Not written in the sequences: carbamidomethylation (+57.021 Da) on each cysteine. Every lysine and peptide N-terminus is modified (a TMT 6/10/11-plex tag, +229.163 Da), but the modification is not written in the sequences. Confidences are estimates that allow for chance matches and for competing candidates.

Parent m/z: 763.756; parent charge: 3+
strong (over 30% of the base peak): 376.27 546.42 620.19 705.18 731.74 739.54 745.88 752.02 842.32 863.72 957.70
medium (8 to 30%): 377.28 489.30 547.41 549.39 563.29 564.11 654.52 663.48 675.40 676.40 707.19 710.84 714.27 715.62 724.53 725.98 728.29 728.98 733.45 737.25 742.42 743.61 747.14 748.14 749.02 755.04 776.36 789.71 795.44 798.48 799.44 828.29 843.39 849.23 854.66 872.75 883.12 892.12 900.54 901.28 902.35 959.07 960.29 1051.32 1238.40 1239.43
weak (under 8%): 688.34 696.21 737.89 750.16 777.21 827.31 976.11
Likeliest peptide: INGEAQPWLSTSTEGLK (99%)
PTMs: only the fixed ones
Backbone bonds with an ion: 10 of 16
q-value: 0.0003
Protein's organism: Homo sapiens
Order taken from the database: I1-A5, P7-W8, T11-S12
Fragment ions:
b_16^2+: 957.70
y_6 or b_14-18^2+: 863.72
y_1: 376.27
y_3: 546.42
b_6: 842.32
b_9^2+: 620.19
b_11-18^2+: 705.18
b_15^2+: 901.28
b_6 M+1: 843.39
y_2: 489.30
y_3 M+1: 547.41
b_8^2+: 563.29
y_4: 675.40
b_5: 714.27
y_11^2+: 724.53
y_5: 776.36
b_10^2+: 663.48
y_1 M+1: 377.28
b_14^2+: 872.75
b_10-18^2+: 654.52
y_4 M+1: 676.40
b_15-18^2+: 892.12
b_5-18: 696.21
y_5 M+1: 777.21

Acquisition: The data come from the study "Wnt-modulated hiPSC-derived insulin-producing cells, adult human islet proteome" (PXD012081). The sample comes from Homo sapiens. Experimental condition: run type: fraction series; material: hiPSC-derived pancreatic endocrine cells and adult pancreatic islets (mixed in TMT pool); extract: basic pH reversed-phase peptide fraction. Protease used: trypsin. The measurements used Orbitrap Fusion as the mass spectrometer and CID for fragmentation. Fragments were measured at unit resolution, so match them within 0.5 m/z.